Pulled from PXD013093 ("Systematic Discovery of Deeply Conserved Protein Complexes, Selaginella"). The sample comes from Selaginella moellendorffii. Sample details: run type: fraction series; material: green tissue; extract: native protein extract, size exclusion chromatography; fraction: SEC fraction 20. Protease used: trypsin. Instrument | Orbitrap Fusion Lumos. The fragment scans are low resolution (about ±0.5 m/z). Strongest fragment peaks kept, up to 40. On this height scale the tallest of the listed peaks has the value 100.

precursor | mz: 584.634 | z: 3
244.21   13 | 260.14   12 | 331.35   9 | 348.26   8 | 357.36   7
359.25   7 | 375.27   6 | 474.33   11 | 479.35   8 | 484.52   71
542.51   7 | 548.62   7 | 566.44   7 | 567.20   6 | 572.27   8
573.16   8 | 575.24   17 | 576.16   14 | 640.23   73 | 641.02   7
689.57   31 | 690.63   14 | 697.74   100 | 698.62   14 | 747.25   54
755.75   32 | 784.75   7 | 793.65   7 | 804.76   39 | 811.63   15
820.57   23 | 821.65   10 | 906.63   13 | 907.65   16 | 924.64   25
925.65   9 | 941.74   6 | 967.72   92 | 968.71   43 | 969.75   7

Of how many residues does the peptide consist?
Length: 16 residues.

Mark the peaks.
260.14 is b3+; 331.35 is a4+; 359.25 is b4+; 474.33 is b5+; 640.23 is y11++; 697.74 is y12++; 747.25 is y13++; 793.65 is y7-H2O+; 804.76 is y14++; 811.63 is y7+; 941.74 is b9+

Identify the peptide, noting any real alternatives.
SGDVDPAIWPFLAAHR
Confidence: very strong, 99%
Runners-up: none close